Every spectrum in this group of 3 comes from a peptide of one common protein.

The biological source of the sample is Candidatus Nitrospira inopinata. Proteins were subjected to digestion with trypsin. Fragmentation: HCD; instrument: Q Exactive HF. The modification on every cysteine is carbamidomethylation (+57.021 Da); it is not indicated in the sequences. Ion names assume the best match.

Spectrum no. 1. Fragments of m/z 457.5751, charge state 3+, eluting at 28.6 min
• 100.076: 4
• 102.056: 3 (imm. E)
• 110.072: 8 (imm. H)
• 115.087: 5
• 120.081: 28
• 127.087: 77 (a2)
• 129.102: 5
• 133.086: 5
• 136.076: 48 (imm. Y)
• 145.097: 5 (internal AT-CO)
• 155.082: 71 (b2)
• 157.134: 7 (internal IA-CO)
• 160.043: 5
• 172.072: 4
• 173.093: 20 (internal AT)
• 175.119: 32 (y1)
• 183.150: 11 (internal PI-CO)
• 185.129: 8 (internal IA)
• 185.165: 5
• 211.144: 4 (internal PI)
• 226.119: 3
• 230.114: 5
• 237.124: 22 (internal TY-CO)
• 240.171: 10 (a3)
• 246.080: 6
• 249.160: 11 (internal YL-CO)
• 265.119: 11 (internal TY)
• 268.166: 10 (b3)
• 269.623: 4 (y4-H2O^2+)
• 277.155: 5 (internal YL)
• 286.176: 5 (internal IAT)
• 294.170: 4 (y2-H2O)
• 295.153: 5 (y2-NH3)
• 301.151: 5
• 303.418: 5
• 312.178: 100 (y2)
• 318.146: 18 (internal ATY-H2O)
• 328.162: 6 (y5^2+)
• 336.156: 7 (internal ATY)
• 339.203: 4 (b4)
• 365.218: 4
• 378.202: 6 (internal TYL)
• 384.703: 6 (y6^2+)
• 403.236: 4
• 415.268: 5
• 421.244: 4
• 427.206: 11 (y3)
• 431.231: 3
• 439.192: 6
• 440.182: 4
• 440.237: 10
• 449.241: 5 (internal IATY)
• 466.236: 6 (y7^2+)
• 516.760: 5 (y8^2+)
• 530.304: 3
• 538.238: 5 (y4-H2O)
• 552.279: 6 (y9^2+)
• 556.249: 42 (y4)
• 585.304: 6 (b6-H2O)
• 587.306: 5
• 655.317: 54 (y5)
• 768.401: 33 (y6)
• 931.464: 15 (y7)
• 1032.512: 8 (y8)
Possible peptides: {"GPIATYLVEDHR": 0.99}

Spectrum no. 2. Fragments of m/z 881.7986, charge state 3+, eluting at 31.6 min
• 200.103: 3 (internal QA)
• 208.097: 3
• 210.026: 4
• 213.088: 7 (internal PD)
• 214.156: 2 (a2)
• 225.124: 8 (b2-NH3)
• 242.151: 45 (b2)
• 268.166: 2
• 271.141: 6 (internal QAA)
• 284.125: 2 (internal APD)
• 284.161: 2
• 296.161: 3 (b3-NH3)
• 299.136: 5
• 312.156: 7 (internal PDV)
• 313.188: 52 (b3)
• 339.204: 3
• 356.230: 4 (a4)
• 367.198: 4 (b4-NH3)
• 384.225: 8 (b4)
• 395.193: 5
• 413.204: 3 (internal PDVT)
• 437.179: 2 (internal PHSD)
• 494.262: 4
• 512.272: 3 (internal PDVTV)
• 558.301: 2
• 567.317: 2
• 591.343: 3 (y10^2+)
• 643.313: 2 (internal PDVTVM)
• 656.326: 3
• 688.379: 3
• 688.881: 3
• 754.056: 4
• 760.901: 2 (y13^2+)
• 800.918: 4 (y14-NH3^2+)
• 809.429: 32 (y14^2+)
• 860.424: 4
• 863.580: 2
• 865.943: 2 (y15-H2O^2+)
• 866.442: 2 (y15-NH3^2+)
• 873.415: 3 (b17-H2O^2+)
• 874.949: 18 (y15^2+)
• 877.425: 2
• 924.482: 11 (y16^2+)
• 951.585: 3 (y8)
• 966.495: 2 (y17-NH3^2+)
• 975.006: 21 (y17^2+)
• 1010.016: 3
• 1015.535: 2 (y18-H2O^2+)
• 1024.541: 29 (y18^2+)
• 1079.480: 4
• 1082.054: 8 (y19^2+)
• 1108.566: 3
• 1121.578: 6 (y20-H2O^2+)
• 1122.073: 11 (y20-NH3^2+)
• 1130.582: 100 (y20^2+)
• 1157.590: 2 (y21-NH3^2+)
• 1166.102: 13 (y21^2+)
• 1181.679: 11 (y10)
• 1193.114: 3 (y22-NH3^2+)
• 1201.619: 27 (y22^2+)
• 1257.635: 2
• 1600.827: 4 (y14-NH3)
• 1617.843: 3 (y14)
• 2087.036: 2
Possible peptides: {"LQAAPDVTVMPHSDTEAVIHTVRR": 0.99}

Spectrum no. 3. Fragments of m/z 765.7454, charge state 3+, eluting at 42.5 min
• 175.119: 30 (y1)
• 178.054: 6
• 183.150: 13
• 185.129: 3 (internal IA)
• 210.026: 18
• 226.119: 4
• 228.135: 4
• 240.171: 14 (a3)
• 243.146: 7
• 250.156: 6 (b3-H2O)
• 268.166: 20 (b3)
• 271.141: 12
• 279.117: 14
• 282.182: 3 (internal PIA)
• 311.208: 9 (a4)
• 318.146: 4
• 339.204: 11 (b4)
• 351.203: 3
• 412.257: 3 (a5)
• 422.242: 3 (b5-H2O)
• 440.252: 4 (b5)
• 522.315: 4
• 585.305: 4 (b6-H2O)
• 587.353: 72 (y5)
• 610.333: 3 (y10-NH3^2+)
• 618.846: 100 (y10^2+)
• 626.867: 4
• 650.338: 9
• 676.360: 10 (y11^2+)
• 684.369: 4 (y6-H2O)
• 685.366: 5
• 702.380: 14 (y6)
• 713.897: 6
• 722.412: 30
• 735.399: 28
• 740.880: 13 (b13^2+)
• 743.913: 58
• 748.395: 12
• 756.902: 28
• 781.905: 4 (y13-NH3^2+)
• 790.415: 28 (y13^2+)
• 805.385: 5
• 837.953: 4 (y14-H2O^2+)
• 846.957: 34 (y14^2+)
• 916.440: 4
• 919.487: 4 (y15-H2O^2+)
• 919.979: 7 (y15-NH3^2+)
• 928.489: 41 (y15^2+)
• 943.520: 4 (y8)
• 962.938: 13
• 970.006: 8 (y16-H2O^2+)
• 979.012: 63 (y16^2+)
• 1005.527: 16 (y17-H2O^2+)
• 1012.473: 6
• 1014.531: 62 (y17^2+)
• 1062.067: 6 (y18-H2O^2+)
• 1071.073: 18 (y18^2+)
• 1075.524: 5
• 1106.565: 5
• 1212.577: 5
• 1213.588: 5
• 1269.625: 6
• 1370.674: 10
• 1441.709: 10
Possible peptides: {"GPIATYLVEDHRQLDGLLER": 0.99}

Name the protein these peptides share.
Hemerythrin-like domain-containing protein (NITINOP_0167, A0A0S4KLA6).

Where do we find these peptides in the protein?
GPIATYLVEDHR (10-21), GPIATYLVEDHRQLDGLLER (10-29), LQAAPDVTVMPHSDTEAVIHTVRR (138-161).

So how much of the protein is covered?
44 of 172 residues, which is 26%.